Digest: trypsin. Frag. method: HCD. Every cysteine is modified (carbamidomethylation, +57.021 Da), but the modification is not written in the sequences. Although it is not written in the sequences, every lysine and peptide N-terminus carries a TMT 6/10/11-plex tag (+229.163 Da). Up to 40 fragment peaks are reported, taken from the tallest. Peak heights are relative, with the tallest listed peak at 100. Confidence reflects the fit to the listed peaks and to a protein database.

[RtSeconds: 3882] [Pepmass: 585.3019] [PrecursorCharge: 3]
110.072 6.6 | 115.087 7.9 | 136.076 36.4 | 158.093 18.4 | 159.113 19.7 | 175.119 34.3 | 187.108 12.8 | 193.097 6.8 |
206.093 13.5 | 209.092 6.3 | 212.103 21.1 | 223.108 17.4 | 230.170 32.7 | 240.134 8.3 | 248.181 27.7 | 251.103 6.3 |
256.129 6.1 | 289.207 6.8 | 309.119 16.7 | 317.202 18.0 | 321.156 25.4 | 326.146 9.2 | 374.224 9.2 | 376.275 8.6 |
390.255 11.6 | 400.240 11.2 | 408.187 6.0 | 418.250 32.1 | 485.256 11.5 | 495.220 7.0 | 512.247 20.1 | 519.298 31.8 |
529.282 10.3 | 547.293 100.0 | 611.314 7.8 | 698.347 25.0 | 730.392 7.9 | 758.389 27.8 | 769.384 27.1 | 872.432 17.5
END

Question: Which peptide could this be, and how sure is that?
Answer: STEPNNLASVSSYR
Certainty: 0.99

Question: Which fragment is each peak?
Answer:
136.076  Imm-Y
158.093  y1-NH3
159.113  internal SV-CO
175.119  y1
187.108  internal SV
212.103  internal PN
223.108  internal SY-CO
230.170  tag ion
251.103  internal SY
289.207  a1
317.202  b1
321.156  y2-NH3
326.146  internal PNN
390.255  a2
400.240  b2-H2O
408.187  y3-NH3
418.250  b2
495.220  y4-NH3
512.247  y4
519.298  a3
529.282  b3-H2O
547.293  b3
611.314  y5
698.347  y6
730.392  a5
758.389  b5
769.384  y7
872.432  b6

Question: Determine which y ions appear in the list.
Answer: y1, y4, y5, y6 and y7.